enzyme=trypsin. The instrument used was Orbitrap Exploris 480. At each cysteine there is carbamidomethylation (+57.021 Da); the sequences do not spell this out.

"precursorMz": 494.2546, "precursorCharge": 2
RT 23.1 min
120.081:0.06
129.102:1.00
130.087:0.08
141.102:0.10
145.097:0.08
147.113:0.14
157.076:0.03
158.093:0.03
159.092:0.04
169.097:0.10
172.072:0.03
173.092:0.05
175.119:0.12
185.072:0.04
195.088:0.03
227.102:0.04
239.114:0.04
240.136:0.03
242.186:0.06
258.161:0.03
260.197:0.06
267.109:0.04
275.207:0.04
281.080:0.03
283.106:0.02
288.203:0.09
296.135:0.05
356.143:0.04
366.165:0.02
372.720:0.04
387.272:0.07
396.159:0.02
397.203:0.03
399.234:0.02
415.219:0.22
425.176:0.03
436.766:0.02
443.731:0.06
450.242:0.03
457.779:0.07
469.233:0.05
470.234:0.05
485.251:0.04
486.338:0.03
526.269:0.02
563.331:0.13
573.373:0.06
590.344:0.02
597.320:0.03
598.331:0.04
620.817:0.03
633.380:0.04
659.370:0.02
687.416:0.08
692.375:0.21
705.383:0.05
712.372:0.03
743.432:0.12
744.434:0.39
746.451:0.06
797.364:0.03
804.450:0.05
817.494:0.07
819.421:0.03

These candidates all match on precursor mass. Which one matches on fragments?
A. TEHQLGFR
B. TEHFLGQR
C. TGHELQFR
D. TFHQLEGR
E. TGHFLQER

Answer: C
Ion matches (b and y): 2 for A, 2 for B, 8 for C, 2 for D and 5 for E.

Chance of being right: 0.99
Peak labels: F immonium 120.08; y1-NH3 158.09; y1 175.12; b3 296.14; y6^2+ 415.22; b4 425.18; y7^2+ 443.73; y3 450.24; prec-H2O^2+ 485.25; y4 563.33; y5 692.38
Another precursor seems to contribute: GNQNSVVLR (2+), giving b2 172.07; y2 288.20; y3 387.27; y4 486.34; y5 573.37; y6 687.42